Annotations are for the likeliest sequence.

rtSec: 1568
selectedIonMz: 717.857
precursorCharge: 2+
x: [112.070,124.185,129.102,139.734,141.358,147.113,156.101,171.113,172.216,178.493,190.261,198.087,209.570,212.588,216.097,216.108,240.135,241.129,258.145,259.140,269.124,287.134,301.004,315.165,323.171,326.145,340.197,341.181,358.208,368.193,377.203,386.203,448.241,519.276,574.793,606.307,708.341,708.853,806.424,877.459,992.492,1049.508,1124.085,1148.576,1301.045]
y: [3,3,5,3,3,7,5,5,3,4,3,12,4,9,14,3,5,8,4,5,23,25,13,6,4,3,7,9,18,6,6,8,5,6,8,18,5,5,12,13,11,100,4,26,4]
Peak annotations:
y1-H2O	129.10
y1	147.11
internal-AV	171.11
b3-H2O	198.09
b3	216.10
y2-H2O	258.15
a4	259.14
b4-H2O	269.12
b4	287.13
internal-GSAV	315.17
a5	358.21
b5-H2O	368.19
y3	377.20
b5	386.20
y4	448.24
y5	519.28
y11++	574.79
y6	606.31
precursor-H2O++	708.85
y7	806.42
y8	877.46
y9	992.49
y10	1049.51
y11	1148.58
Best match: AGSAVGDAK[+72.0211]SAATEK
How sure: 0.90
Modifications: lactylation on K9
Elemental formula: C58H99N17O25
Explained intensity: 77%
Backbone bonds with an ion: 11 of 14
Protein: Protein DR_1172 (LOC113208825, A0A9C6XBT0)
Protein positions: 150-164
Observed mass: 1433.699 Da

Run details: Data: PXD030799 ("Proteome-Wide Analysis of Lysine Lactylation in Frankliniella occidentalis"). The origin of the sample is Frankliniella sp. BIOUG14947-G11. Survey of lysine lactylation across the proteome of the western flower thrips, a vector of plant viruses. Whole thrips proteins were digested and lactylated peptides were enriched with an anti-lactyllysine antibody; there are no experimental groups. Recorded for this sample: material: whole insect; extract: anti-lactyllysine immunoaffinity enrichment. Enzyme used for proteolysis: trypsin. Acquisition details: instrument Q Exactive HF, fragmentation HCD.